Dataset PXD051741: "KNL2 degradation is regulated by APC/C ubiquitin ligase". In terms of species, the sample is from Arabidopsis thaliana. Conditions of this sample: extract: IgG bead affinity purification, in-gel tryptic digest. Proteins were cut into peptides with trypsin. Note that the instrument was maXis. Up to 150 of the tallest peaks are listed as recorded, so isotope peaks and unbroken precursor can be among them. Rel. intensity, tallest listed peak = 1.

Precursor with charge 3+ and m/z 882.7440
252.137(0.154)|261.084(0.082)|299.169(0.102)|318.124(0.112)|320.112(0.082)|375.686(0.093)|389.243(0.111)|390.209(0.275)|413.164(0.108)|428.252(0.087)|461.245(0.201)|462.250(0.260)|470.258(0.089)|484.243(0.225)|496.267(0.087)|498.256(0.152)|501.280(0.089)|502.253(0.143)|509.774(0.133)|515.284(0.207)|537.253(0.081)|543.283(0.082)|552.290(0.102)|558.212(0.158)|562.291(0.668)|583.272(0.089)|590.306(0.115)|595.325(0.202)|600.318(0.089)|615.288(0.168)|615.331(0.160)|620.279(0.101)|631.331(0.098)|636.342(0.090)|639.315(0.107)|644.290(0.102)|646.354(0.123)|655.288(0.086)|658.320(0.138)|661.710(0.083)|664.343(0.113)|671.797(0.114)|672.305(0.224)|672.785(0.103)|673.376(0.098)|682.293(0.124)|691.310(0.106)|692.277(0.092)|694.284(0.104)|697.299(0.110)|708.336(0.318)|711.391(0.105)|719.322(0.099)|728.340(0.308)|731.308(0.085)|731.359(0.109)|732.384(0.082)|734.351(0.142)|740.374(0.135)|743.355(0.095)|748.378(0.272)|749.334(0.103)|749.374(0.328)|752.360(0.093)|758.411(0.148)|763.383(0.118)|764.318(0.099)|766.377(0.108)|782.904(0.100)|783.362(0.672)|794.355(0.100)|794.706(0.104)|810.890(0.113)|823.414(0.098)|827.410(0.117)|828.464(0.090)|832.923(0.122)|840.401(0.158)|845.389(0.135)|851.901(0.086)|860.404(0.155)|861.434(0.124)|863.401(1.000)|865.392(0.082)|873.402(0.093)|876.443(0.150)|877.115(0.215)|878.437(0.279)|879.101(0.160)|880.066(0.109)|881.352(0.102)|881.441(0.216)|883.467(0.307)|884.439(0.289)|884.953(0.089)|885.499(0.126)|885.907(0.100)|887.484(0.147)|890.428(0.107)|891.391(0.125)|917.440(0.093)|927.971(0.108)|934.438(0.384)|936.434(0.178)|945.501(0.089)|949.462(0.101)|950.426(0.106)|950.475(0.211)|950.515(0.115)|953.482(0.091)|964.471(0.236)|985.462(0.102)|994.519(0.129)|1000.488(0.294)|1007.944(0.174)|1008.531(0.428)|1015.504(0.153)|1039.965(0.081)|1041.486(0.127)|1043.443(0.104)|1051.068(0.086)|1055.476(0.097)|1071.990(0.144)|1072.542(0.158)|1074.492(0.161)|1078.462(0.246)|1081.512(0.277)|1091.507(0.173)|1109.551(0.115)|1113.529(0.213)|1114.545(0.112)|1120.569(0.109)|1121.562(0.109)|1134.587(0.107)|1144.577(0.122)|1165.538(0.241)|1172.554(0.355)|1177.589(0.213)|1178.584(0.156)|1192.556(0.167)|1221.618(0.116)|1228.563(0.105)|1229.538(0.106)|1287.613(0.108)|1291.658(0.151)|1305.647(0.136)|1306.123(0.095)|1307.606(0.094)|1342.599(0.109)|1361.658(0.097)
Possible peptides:
#1 ALSETLDM(ox)NSLLNM(ox)FADWTASQR (99%)
Mods: oxidation on M8 and oxidation on M14
Theoretical neutral mass: 2645.2102 Da
Share of listed intensity explained: 23%
Backbone bonds with an ion: 13 of 22
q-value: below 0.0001
Neutral mass: 2645.210 Da
Order not fixed by the main ion series: A1-T5, D7-S10, S21-R23
Annotation:
mz,ion
390.209,y3
461.245,y4
562.291,y5
748.378,y6
863.401,y7
934.438,y8
1081.512,y9
1228.563,y10
1342.599,y11
671.797,y11^2+
728.340,y12^2+
502.253,b5
615.331,b6
1078.462,b10
731.359,y6-NH3
845.389,y7-H2O
719.322,y12-H2O^2+
950.426,y16-NH3^2+
1007.944,y17-NH3^2+
484.243,b5-H2O
1287.613,b12-NH3
428.252,internal-NSLL